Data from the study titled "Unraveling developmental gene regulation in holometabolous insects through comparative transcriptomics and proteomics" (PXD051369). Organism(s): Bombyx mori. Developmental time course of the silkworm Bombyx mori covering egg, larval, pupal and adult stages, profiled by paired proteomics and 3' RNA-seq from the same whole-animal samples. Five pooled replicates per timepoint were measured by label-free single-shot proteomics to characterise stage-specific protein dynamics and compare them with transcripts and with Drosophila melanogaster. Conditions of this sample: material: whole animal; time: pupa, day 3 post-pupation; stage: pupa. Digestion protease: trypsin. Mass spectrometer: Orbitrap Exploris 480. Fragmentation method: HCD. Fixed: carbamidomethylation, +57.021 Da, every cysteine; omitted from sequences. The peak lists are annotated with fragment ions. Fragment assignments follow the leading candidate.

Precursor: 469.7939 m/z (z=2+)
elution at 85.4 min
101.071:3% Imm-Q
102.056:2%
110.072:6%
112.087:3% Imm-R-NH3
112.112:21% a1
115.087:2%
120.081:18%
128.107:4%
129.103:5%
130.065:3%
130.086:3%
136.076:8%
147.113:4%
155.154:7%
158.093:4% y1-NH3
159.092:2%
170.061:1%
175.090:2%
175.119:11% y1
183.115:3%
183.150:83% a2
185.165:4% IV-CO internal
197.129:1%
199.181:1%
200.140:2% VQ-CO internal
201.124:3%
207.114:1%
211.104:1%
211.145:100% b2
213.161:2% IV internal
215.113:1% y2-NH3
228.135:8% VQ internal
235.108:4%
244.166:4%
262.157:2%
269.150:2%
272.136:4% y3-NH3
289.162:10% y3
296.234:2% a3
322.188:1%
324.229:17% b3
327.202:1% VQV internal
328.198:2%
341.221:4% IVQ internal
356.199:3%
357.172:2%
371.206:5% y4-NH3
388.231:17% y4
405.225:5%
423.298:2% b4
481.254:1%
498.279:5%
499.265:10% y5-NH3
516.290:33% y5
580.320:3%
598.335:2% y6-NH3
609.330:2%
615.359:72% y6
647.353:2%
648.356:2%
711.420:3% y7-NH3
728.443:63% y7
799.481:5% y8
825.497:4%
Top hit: (+26.02)-LAIVQVGGR
How sure: probable, 85%
PTMs: an acetaldehyde adduct on the N-terminus; Calculated mass: 937.5709 Da; Mass error: +2.5 ppm; Intensity explained: 80%; Backbone bonds with an ion: 7 of 8; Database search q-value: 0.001; Observed mass: 937.573 Da; Order not fixed by the main ion series: none